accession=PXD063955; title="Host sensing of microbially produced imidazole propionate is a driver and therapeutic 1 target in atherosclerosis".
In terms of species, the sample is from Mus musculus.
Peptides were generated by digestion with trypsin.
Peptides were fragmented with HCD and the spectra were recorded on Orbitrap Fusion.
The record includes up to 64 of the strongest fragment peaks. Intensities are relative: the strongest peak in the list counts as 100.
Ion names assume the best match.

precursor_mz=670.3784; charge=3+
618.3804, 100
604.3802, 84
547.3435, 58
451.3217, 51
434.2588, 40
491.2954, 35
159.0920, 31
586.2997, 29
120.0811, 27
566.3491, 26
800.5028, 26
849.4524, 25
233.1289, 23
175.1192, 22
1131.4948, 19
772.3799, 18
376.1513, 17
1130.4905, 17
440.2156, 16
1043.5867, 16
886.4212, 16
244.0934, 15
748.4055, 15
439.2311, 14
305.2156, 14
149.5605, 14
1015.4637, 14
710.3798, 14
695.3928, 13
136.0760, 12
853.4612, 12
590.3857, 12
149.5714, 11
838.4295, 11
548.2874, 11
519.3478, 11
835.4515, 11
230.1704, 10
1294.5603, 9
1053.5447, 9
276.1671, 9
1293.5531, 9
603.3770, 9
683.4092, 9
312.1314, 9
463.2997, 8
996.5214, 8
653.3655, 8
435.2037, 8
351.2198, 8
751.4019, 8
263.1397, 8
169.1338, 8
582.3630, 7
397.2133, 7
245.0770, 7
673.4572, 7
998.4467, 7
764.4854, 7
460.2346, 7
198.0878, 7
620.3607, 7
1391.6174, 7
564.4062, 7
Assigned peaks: 451.3217 y1+, 566.3491 y2+, 695.3928 y3+, 853.4612 y5+, 491.2954 b1+, 604.3802 b2+, 800.5028 b4+, 1043.5867 b6+, 835.4515 y5-H2O+, 463.2997 a1+, 440.2156 int. PVQD, 159.0920 W immonium, 305.2156 cleaved tag
Proposed peptide: (+304.21)-WLPVQDLGTEDK(+304.21) [firm]
PTMs: a TMTpro tag on the N-terminus and a TMTpro tag on K12
Calculated monoisotopic mass: 2008.1126 Da
Error: +0.4 ppm
Intensity explained: 31%
Cleavages seen: 8 of 11
From protein: Signal peptidase complex subunit 1 (Spcs1, Q9D958)
Residues: 136-147
Measured neutral mass: 2008.113 Da